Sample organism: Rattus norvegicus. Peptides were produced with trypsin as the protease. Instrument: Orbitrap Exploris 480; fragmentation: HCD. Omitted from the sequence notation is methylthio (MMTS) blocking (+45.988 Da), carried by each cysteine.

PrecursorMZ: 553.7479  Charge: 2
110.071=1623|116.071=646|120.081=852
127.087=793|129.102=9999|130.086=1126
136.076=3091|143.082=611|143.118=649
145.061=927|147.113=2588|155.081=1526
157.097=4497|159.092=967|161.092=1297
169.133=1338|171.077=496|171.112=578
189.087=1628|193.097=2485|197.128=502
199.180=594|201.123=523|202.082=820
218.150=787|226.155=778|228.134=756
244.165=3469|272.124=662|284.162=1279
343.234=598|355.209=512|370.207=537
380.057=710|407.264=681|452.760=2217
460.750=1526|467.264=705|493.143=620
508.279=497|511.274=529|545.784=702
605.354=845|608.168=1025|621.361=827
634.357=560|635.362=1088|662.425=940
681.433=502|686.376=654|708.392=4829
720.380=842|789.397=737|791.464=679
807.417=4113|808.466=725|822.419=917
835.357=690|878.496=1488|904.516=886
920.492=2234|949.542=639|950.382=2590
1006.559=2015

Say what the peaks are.
129.10 a2+
130.09 y1-NH3+
147.11 y1+
157.10 b2+
226.16 y2-H2O+
244.17 y2+
272.12 b3+
343.23 y3+
380.06 int DCD
493.14 int DCDI
686.38 y6+

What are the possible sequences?
GVDCDIDVPK
Assignment confidence: confident

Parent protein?
Tyrosine-protein phosphatase non-receptor type 11 (Ptpn11, P41499), residues 483 to 492 (not unique: other genes encoding it, 1).